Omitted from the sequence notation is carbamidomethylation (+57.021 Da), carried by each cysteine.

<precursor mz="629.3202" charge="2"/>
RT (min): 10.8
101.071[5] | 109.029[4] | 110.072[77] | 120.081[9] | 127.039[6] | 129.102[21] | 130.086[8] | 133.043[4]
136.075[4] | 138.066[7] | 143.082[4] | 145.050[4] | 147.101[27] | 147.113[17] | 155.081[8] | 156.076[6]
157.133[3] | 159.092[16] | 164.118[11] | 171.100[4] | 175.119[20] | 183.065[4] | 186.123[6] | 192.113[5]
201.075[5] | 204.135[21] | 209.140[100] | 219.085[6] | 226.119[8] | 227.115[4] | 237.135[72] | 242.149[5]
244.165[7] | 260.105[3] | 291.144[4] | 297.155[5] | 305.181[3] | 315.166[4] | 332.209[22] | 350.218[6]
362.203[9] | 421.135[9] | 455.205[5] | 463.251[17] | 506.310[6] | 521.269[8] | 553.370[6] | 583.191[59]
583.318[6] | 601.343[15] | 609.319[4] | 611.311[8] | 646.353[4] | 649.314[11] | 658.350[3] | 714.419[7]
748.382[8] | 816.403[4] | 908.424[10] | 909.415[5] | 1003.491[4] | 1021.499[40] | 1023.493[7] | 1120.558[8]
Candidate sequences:
1. HVLCVGETGTGK | confident
Modified residues: only the fixed ones; Formula: C52H88N16O18S; Share of listed intensity explained: 58%; Bond coverage: 10 of 11; Source protein: Uncharacterized protein (CHLRE_09g392282v5, A0A2K3DE97); Position in protein: 2118-2129; Observed mass: 1256.626 Da
Interpreted peaks: 110.072 [imm H]; 129.102 [y1-H2O]; 130.086 [y1-NH3]; 133.043 [imm C(cam)]; 147.113 [y1]; 186.123 [y2-H2O]; 204.135 [y2]; 209.140 [a2]; 237.135 [b2]; 260.105 [int(CV)]; 305.181 [y3]; 332.209 [b3-H2O]; 350.218 [b3]; 362.203 [y4]; 463.251 [y5]; 609.319 [b5]; 649.314 [y7]; 748.382 [y8]; 908.424 [y9]; 1003.491 [y10-H2O]; 1021.499 [y10]; 1120.558 [y11]

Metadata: The specimen is from Chlamydomonas reinhardtii. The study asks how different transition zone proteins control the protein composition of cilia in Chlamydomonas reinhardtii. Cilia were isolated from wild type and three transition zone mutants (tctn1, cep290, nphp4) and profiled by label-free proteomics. Sample details: strain: 21gr (CC-1690, mt+); genotype: wild type; material: cilia. Proteolytic enzyme: trypsin. Spectra were acquired by HCD fragmentation; the instrument was Q Exactive HF.